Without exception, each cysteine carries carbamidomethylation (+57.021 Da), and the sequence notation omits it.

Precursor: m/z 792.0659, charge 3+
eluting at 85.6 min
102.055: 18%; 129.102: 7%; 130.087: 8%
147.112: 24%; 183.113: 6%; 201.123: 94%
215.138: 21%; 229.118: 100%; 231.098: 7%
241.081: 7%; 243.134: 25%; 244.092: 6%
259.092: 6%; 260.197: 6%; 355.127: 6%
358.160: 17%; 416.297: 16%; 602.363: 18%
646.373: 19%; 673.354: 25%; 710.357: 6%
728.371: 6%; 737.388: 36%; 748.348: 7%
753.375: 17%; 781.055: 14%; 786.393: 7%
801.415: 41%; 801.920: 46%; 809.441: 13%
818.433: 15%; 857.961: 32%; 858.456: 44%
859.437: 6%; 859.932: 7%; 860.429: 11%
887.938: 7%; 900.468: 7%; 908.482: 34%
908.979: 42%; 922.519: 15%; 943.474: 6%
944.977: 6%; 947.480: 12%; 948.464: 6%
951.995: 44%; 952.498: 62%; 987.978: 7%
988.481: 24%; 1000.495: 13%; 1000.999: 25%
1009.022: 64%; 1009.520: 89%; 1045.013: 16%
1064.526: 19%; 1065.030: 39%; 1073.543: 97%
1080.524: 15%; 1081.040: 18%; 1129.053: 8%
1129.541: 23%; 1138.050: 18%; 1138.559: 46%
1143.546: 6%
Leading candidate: VEENSTLQQRLEESEGELRK
How sure: firm, 99%
Calculated mass: 2373.1772 Da
Precursor mass error: -0.6 ppm
Share of listed intensity explained: 84%
Bonds covered: 14 of 19
Protein match: Cingulin-like protein 1 (CGNL1, Q0VF96)
Location: 662-681
Taxon: Homo sapiens
Precursor neutral mass: 2373.176 Da
Peak assignments: 102.055 (immonium E); 129.102 (y1-H2O); 130.087 (y1-NH3); 147.112 (y1); 201.123 (a2); 215.138 (int TL); 229.118 (b2); 231.098 (int EE-CO); 241.081 (int EE-H2O); 243.134 (int LE); 244.092 (int EN); 259.092 (int EE); 358.160 (b3); 416.297 (y3); 602.363 (y5); 673.354 (y11^2+); 728.371 (y12-H2O^2+); 737.388 (y12^2+); 786.393 (prec-NH3^3+); 801.415 (y13^2+); 801.920 (y13^2+ isotope); 818.433 (y7); 857.961 (y14^2+); 858.456 (y14^2+ isotope); 908.482 (y15^2+); 908.979 (y15^2+ isotope); 943.474 (y16-NH3^2+); 947.480 (y8); 951.995 (y16^2+); 952.498 (y16^2+ isotope); 1000.495 (y17-NH3^2+); 1000.999 (y17-NH3^2+ isotope); 1009.022 (y17^2+); 1009.520 (y17^2+ isotope); 1064.526 (y18-H2O^2+); 1065.030 (y18-NH3^2+); 1073.543 (y18^2+); 1129.053 (y19-H2O^2+); 1129.541 (y19-NH3^2+); 1138.050 (y19^2+); 1138.559 (y19^2+ isotope)

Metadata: Sample species: Homo sapiens. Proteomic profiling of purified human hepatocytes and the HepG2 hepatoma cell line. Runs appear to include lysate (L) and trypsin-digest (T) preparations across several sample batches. Conditions of this sample: method: Q Exactive, LC-MS/MS. Digestion: trypsin. These are HCD spectra.